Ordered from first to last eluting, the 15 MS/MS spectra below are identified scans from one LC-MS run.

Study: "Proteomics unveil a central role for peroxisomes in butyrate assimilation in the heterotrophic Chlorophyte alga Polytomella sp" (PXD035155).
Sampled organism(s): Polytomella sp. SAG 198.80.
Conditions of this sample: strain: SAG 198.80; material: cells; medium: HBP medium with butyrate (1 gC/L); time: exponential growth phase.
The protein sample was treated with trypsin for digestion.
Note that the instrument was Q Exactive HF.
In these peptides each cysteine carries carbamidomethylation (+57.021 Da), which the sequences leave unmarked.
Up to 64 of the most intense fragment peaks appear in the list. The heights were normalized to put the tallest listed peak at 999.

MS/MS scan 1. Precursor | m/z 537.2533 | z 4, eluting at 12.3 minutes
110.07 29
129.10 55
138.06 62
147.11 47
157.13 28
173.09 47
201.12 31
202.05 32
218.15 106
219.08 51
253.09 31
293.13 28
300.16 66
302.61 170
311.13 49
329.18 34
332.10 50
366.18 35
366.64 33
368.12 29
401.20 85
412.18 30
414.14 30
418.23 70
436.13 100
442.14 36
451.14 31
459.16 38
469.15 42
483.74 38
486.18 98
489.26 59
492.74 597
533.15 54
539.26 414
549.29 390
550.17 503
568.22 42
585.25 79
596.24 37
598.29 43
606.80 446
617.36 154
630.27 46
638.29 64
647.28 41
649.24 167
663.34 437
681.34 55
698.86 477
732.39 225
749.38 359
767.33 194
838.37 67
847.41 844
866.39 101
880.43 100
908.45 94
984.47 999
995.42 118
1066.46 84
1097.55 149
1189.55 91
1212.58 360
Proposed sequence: AM[+15.9949]GCNVTAIDIHDDKAAEAK [99%]
Formula: C87H144N26O33S2
Monoisotopic mass: 2144.9831 Da
From protein: Alcohol dehydrogenase-like C-terminal domain-containing protein (PPAR00522_LOCUS15429, A0A7S0V6N0)
Assigned peaks: [(110.07, "imm. H"), (129.10, "y1-H2O"), (147.11, "y1"), (173.09, "int. TA"), (201.12, "y2-NH3"), (218.15, "y2"), (219.08, "b2"), (300.16, "int. AID"), (329.18, "y3-H2O"), (332.10, "int. GCN"), (366.18, "int. DIH"), (368.12, "int. HDD"), (401.20, "y4-NH3"), (418.23, "y4"), (436.13, "b4"), (483.74, "y9-H2O++"), (486.18, "b5-CH4SO"), (489.26, "y5"), (492.74, "y9++"), (533.15, "b5-NH3"), (549.29, "y10++"), (550.17, "b5"), (585.25, "b6-CH4SO"), (606.80, "y11++"), (617.36, "y6"), (649.24, "b6"), (663.34, "y12++"), (698.86, "y13++"), (732.39, "y7"), (749.38, "y14++"), (847.41, "y8"), (984.47, "y9"), (1097.55, "y10"), (1212.58, "y11")]

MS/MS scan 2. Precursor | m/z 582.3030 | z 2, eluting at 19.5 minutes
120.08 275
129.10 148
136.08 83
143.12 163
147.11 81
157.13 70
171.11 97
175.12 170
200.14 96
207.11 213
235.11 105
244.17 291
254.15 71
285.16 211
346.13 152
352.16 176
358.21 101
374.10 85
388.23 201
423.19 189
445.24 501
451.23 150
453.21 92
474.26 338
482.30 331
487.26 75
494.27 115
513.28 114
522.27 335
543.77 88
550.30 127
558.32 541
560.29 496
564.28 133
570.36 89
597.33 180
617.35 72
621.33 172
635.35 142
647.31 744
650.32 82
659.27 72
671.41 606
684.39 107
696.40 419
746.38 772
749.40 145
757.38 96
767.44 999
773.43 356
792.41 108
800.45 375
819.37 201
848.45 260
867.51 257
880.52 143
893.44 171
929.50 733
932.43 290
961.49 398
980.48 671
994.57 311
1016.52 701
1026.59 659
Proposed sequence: FSEELISNPK [99%]
Formula: C52H82N12O18
Monoisotopic mass: 1162.5870 Da
Assigned peaks: [(120.08, "imm. F"), (129.10, "y1-H2O"), (147.11, "y1"), (207.11, "a2"), (235.11, "b2"), (244.17, "y2"), (346.13, "int. SEE"), (358.21, "y3"), (445.24, "y4"), (558.32, "y5"), (671.41, "y6"), (800.45, "y7"), (1016.52, "y9")]
Probable co-eluting peptide: GINLAVDHVVK [z=2] - b2 171.11, b3 285.16, y5 597.33, y6 696.40, y7 767.44, y8 880.52, y9 994.57

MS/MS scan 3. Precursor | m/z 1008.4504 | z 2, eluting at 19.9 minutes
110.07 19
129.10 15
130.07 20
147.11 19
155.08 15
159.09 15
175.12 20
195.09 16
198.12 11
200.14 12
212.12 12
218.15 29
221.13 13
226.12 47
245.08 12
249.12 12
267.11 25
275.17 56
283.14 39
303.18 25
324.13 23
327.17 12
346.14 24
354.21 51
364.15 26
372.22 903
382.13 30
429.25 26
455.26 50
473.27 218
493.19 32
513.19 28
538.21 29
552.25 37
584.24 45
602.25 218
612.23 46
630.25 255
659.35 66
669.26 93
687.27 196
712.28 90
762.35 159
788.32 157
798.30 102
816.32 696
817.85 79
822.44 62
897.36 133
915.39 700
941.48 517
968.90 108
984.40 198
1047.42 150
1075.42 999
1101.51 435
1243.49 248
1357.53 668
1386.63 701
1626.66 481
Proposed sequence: FTDEHGEVCPANWTPGAK [99%]
Formula: C88H126N24O29S
Monoisotopic mass: 2014.8843 Da
From protein: Peroxiredoxin (PPAR00522_LOCUS22015, A0A7S0YR55)
Assigned peaks: [(110.07, "imm. H"), (129.10, "y1-H2O"), (147.11, "y1"), (155.08, "int. PG"), (159.09, "imm. W"), (195.09, "int. HG"), (200.14, "y2-H2O"), (218.15, "y2"), (221.13, "a2"), (226.12, "int. PGA"), (245.08, "int. DE"), (249.12, "b2"), (267.11, "int. EH"), (275.17, "y3"), (283.14, "int. PAN"), (324.13, "int. EHG"), (327.17, "int. TPGA"), (346.14, "b3-H2O"), (354.21, "y4-H2O"), (364.15, "b3"), (372.22, "y4"), (382.13, "int. DEH"), (455.26, "y5-H2O"), (473.27, "y5"), (493.19, "b4"), (538.21, "b9++"), (602.25, "a5"), (612.23, "b5-H2O"), (630.25, "b5"), (659.35, "y6"), (669.26, "b6-H2O"), (687.27, "b6"), (762.35, "y14++"), (788.32, "a7"), (798.30, "b7-H2O"), (816.32, "b7"), (897.36, "b8-H2O"), (915.39, "b8"), (941.48, "y9"), (1047.42, "a9"), (1075.42, "b9"), (1101.51, "y10"), (1243.49, "b11"), (1357.53, "b12"), (1386.63, "y13"), (1626.66, "b14-H2O")]

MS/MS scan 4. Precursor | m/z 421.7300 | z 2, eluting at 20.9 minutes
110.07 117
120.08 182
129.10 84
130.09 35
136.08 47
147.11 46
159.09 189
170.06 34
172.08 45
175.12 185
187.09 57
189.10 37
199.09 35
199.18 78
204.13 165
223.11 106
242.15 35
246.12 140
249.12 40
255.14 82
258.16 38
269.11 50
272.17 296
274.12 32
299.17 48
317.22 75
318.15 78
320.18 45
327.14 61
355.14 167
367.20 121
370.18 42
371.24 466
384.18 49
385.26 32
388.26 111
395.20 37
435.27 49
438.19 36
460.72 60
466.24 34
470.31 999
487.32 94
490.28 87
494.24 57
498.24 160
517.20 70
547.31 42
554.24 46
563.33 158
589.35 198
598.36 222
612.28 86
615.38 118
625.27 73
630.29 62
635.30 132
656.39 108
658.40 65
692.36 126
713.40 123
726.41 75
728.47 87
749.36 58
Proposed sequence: EGWVVPR [99%]
Formula: C39H59N11O10
Monoisotopic mass: 841.4446 Da
From protein: Acetyl-coenzyme A synthetase (PPAR00522_LOCUS11893, A0A6U0VSC6)
Assigned peaks: [(159.09, "imm. W"), (175.12, "y1"), (255.14, "y2-NH3"), (272.17, "y2"), (320.18, "y5-NH3++"), (355.14, "b3-H2O"), (371.24, "y3"), (470.31, "y4"), (656.39, "y5")]

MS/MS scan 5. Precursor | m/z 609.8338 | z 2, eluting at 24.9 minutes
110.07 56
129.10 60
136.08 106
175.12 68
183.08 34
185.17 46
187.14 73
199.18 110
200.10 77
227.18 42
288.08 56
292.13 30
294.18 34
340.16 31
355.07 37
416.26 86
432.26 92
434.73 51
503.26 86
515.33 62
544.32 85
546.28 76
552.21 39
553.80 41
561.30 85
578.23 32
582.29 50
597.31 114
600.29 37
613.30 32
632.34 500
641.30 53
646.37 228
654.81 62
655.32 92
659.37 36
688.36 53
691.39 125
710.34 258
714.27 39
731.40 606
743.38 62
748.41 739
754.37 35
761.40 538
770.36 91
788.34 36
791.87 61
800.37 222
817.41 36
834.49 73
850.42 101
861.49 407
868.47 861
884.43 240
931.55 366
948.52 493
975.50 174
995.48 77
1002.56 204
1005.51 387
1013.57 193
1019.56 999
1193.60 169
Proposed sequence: AQASIGFGNVVR [99%]
Formula: C53H87N17O16
Monoisotopic mass: 1217.6517 Da
From protein: Clp ATPase C-terminal domain-containing protein (PPAR00522_LOCUS21883, A0A7S0VM34)
Assigned peaks: [(175.12, "y1"), (183.08, "b2-NH3"), (200.10, "b2"), (340.16, "b4-H2O"), (544.32, "y5"), (691.39, "y6"), (748.41, "y7"), (861.49, "y8"), (948.52, "y9"), (1019.56, "y10")]

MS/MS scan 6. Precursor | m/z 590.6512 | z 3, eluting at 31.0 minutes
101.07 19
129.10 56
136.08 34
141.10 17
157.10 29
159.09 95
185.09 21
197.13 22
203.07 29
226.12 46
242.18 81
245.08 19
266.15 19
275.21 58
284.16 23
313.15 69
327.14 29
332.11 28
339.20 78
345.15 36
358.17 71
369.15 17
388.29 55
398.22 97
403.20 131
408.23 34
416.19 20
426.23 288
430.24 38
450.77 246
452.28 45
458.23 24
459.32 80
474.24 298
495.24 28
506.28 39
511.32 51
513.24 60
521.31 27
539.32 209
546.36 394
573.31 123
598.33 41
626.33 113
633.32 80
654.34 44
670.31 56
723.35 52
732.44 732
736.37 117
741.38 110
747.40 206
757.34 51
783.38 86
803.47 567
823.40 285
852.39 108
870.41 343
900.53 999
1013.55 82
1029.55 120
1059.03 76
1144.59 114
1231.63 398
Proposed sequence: SPQLISDEPAWSALKK [99%]
Formula: C80H128N20O25
Monoisotopic mass: 1768.9359 Da
Assigned peaks: [(101.07, "imm. Q"), (129.10, "y1-H2O"), (157.10, "a2"), (159.09, "imm. W"), (185.09, "b2"), (203.07, "int. SD"), (226.12, "int. PQ"), (245.08, "int. DE"), (275.21, "y2"), (313.15, "b3"), (327.14, "int. AWS-H2O"), (332.11, "int. SDE"), (339.20, "int. PQL"), (345.15, "int. AWS"), (388.29, "y3"), (408.23, "b4-H2O"), (416.19, "int. AWSA"), (426.23, "b4"), (450.77, "y8++"), (452.28, "int. PQLI"), (459.32, "y4"), (506.28, "y9-H2O++"), (511.32, "a5"), (513.24, "int. PAWSA"), (521.31, "b5-H2O"), (539.32, "b5"), (546.36, "y5"), (626.33, "int. PAWSAL"), (654.34, "int. PQLISD"), (732.44, "y6"), (741.38, "b7"), (803.47, "y7"), (870.41, "b8"), (900.53, "y8"), (1144.59, "y10"), (1231.63, "y11")]

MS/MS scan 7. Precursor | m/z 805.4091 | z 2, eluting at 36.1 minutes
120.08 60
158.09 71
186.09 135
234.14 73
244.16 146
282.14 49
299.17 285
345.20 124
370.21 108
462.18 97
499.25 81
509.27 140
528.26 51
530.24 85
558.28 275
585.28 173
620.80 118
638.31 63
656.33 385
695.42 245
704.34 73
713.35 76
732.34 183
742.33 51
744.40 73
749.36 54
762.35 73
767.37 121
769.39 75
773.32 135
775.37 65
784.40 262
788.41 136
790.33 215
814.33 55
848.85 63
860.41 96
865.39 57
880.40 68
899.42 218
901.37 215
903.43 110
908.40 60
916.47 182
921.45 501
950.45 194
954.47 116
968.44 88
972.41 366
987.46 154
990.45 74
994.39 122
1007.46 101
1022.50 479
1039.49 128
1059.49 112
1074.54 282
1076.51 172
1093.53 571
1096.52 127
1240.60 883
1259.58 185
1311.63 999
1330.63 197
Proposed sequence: NALAFATHQFFQSK [99%]
Formula: C75H108N20O20
Monoisotopic mass: 1608.8049 Da
From protein: asparagine--tRNA ligase (PPAR00522_LOCUS4072, A0A7S0US18)
Assigned peaks: [(120.08, "imm. F"), (158.09, "a2"), (186.09, "b2"), (234.14, "y2"), (282.14, "b3-NH3"), (299.17, "b3"), (370.21, "b4"), (509.27, "y4"), (620.80, "y10++"), (656.33, "y5"), (704.34, "y12-NH3++"), (732.34, "b13++"), (767.37, "y6-NH3"), (784.40, "y6"), (903.43, "y7-H2O"), (921.45, "y7"), (954.47, "b9"), (1022.50, "y8"), (1076.51, "y9-NH3"), (1093.53, "y9"), (1240.60, "y10"), (1311.63, "y11")]

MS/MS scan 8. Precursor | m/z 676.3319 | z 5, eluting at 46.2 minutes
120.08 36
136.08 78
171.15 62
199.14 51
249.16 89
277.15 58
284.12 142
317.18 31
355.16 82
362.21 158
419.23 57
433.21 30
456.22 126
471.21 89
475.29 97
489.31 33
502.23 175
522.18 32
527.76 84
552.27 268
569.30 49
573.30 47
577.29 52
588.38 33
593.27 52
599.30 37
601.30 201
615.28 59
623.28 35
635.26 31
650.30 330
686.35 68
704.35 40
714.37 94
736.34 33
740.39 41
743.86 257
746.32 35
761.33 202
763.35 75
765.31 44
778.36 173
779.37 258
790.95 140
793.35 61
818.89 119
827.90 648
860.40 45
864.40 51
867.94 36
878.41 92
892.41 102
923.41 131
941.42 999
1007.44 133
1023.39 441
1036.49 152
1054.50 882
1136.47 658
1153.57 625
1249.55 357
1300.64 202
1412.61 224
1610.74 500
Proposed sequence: VVYLLGSDDFKDEEIPADAFVIYQGHHGDK [99%]
Formula: C154H225N37O49
Monoisotopic mass: 3376.6252 Da
From protein: 4Fe-4S Mo/W bis-MGD-type domain-containing protein (PPAR00522_LOCUS2517, A0A7S0YAQ0)
Assigned peaks: [(120.08, "imm. F"), (136.08, "imm. Y"), (171.15, "a2"), (199.14, "b2"), (249.16, "int. YL-CO"), (277.15, "int. YL"), (284.12, "int. PAD"), (355.16, "int. PADA"), (362.21, "b3"), (433.21, "int. DAFV"), (456.22, "y4"), (471.21, "y8++"), (475.29, "b4"), (489.31, "int. VYLL"), (502.23, "int. PADAF"), (527.76, "y9++"), (552.27, "y15+++"), (577.29, "y10++"), (588.38, "b5"), (593.27, "y5"), (601.30, "int. PADAFV"), (650.30, "y6"), (686.35, "y12++"), (743.86, "y13++"), (761.33, "y7-NH3"), (778.36, "y7"), (779.37, "y14++"), (818.89, "y15-H2O++"), (827.90, "y15++"), (923.41, "y8-H2O"), (941.42, "y8"), (1036.49, "y9-H2O"), (1054.50, "y9"), (1153.57, "y10"), (1300.64, "y11"), (1610.74, "b14")]

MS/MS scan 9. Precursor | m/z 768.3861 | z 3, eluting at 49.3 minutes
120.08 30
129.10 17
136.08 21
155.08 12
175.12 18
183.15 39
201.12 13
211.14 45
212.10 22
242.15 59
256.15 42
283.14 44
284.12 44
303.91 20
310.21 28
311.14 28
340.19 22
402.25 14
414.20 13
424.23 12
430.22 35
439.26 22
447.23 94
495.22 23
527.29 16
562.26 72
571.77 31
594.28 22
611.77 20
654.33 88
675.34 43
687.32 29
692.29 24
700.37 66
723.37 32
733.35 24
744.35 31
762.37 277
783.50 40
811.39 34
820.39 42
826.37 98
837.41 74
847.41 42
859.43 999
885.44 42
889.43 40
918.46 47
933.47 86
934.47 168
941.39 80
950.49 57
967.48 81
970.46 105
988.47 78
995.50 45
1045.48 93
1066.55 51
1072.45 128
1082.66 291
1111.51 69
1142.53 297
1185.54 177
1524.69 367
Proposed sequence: YFLEGLNLPNPGEPSLDSQGR [90%]
Formula: C102H155N27O34
Monoisotopic mass: 2302.1230 Da
From protein: Inosine-5'-monophosphate dehydrogenase (PPAR00522_LOCUS1861, A0A7S0UKQ8)
Assigned peaks: [(120.08, "imm. F"), (136.08, "imm. Y"), (155.08, "int. PG"), (175.12, "y1"), (183.15, "int. LP-CO"), (201.12, "int. SL"), (211.14, "int. LP"), (212.10, "int. PN"), (283.14, "a2"), (284.12, "int. PGE"), (311.14, "b2"), (414.20, "int. EGLN"), (424.23, "b3"), (430.22, "y8++"), (447.23, "y4"), (495.22, "int. PNPGE"), (562.26, "y5"), (571.77, "y11++"), (675.34, "y6"), (723.37, "b6"), (744.35, "y7-H2O"), (762.37, "y7"), (820.39, "b7-NH3"), (837.41, "b7"), (847.41, "y16++"), (859.43, "y8"), (933.47, "b8-NH3"), (950.49, "b8"), (970.46, "y9-H2O"), (988.47, "y9"), (1045.48, "y10"), (1142.53, "y11")]

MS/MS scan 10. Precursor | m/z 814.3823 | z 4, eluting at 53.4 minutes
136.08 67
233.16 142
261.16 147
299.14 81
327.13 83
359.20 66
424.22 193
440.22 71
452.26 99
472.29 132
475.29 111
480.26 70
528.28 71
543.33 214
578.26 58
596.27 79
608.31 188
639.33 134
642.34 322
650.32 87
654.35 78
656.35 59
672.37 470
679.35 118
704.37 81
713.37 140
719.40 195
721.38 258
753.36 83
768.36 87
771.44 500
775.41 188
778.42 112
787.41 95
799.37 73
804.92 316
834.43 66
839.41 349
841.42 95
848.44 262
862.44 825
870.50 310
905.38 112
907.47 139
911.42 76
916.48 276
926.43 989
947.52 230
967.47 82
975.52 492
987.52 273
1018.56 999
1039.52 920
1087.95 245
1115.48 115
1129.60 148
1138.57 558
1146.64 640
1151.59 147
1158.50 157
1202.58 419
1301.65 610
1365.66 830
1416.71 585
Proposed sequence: EGVFYGQCSEICGANHSFMPIVVEAISPR [90%]
Formula: C142H216N38O44S3
Monoisotopic mass: 3253.4995 Da
From protein: cytochrome-c oxidase (PPAR00522_LOCUS13761, A0A7S0V2N7)
Assigned peaks: [(136.08, "imm. Y"), (359.20, "y3"), (472.29, "y4"), (528.28, "y14+++"), (543.33, "y5"), (578.26, "b5-H2O"), (596.27, "b5"), (654.35, "y6-H2O"), (672.37, "y6"), (771.44, "y7"), (870.50, "y8"), (905.38, "b16++"), (1087.95, "b19++")]
Probable co-eluting peptide: FIYYLSAEFLM[+15.9949]GR [z=2] - b2 261.16, b3 424.22, y5 639.33, y7 839.41, y11 1365.66

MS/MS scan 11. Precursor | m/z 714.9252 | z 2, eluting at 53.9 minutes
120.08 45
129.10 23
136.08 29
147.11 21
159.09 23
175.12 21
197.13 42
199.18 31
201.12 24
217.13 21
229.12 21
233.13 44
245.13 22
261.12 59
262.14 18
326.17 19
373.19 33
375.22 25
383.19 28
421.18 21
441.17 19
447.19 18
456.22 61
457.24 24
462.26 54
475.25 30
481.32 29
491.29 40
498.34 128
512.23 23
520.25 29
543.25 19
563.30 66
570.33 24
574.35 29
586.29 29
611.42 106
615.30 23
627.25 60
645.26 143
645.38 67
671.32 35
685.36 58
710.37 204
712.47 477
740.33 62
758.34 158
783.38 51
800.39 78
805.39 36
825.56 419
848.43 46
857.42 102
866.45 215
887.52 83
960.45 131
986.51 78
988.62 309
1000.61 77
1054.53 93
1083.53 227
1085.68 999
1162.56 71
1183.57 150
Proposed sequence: LTEPYITLPLLR [99%]
Formula: C68H113N15O18
Monoisotopic mass: 1427.8388 Da
From protein: 4-alpha-glucanotransferase (PPAR00522_LOCUS18059, A0A7S0VKA6)
Assigned peaks: [(136.08, "imm. Y"), (175.12, "y1"), (197.13, "b2-H2O"), (233.13, "int. PY-CO"), (261.12, "int. PY"), (326.17, "b3-H2O"), (481.32, "y4-NH3"), (498.34, "y4"), (586.29, "b5-H2O"), (611.42, "y5"), (712.47, "y6"), (825.56, "y7"), (988.62, "y8"), (1085.68, "y9")]

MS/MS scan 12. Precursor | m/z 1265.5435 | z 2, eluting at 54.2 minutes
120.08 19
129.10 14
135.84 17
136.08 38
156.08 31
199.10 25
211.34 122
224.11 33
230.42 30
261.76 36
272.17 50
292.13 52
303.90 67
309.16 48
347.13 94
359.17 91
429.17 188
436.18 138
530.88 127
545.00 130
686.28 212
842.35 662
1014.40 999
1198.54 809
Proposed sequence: GDGYAFTPFNFDAIGDGVEQGSEH [90%]
Formula: C112H152N28O40
Monoisotopic mass: 2529.0721 Da
From protein: V-type proton ATPase subunit a (PPAR00522_LOCUS17434, A0A7S0VAI9)
Assigned peaks: [(120.08, "imm. F"), (136.08, "imm. Y"), (156.08, "y1"), (292.13, "int. GYA"), (359.17, "int. PFN"), (429.17, "y4"), (686.28, "y6"), (842.35, "y8"), (1014.40, "y10"), (1198.54, "y12")]

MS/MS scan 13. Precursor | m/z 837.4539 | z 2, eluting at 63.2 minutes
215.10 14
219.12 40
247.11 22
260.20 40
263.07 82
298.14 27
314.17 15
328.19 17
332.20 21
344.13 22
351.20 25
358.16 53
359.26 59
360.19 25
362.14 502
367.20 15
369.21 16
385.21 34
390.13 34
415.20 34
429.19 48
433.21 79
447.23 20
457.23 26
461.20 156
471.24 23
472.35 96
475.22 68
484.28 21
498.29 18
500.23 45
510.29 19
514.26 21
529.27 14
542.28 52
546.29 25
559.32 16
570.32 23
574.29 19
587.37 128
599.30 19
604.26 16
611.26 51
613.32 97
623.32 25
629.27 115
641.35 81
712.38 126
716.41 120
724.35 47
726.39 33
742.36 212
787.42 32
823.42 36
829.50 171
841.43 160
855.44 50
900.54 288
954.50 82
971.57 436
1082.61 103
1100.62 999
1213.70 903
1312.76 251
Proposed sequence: VDM[+15.9949]VIEAALEDLVLK [99%]
Formula: C74H128N16O25S
Monoisotopic mass: 1672.8957 Da
From protein: 3-hydroxyacyl-CoA dehydrogenase (PPAR00522_LOCUS4198, A0A7S0UTE4)
Assigned peaks: [(215.10, "b2"), (219.12, "int. M[+15.9949]V-CO"), (247.11, "int. M[+15.9949]V"), (260.20, "y2"), (263.07, "int. DM[+15.9949]"), (298.14, "b3-CH4SO"), (314.17, "int. IEA"), (328.19, "int. DLV"), (344.13, "b3-H2O"), (358.16, "int. LED"), (359.26, "y3"), (360.19, "int. M[+15.9949]VI"), (362.14, "b3"), (385.21, "int. IEAA"), (429.19, "int. ALED"), (433.21, "a4"), (457.23, "int. EDLV"), (461.20, "b4"), (471.24, "int. LEDL"), (472.35, "y4"), (475.22, "int. DM[+15.9949]VI"), (510.29, "b5-CH4SO"), (546.29, "a5"), (574.29, "b5"), (587.37, "y5"), (716.41, "y6"), (829.50, "y7"), (900.54, "y8"), (971.57, "y9"), (1082.61, "y10-H2O"), (1100.62, "y10"), (1213.70, "y11"), (1312.76, "y12")]

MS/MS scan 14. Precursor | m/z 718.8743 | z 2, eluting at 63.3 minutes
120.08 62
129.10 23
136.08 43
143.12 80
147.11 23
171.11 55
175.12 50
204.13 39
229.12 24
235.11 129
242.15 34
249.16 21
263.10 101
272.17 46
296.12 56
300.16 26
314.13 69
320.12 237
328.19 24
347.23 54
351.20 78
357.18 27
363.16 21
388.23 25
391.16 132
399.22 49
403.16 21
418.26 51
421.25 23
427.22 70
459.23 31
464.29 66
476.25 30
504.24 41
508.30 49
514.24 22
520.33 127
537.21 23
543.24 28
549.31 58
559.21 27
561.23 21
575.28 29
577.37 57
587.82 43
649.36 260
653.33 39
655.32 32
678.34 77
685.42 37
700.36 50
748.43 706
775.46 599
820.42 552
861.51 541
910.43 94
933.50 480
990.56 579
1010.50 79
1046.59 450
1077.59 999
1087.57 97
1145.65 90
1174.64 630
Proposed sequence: DFGALLAAEMASLK [99%]
Formula: C64H105N15O20S
Monoisotopic mass: 1435.7381 Da
From protein: THUMP domain-containing protein (PPAR00522_LOCUS15316, A0A7S0YPJ8)
Assigned peaks: [(120.08, "imm. F"), (129.10, "y1-H2O"), (147.11, "y1"), (235.11, "a2"), (242.15, "int. GAL"), (263.10, "b2"), (320.12, "b3"), (347.23, "y3"), (363.16, "a4"), (391.16, "b4"), (403.16, "int. AAEM"), (418.26, "y4"), (476.25, "a5"), (504.24, "b5"), (549.31, "y5"), (587.82, "y12++"), (678.34, "y6"), (820.42, "y8"), (933.50, "y9"), (1046.59, "y10"), (1174.64, "y12")]

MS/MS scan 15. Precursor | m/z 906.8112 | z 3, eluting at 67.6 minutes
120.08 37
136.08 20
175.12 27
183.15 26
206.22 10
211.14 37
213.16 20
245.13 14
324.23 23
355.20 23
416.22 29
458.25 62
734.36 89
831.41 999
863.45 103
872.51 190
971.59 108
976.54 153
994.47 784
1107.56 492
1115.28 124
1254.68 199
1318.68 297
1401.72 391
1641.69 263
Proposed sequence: LVEDIVGHIMFFPLIYPFEPWR [99%]
Formula: C135H192N28O30S
Monoisotopic mass: 2717.4080 Da
Assigned peaks: [(120.08, "imm. F"), (136.08, "imm. Y"), (175.12, "y1"), (183.15, "int. PL-CO"), (211.14, "int. PL"), (213.16, "b2"), (245.13, "int. IM"), (324.23, "int. PLI"), (416.22, "y6++"), (458.25, "y3"), (734.36, "y5"), (831.41, "y6"), (863.45, "b8"), (976.54, "b9"), (994.47, "y7"), (1107.56, "y8"), (1254.68, "b11"), (1401.72, "b12")]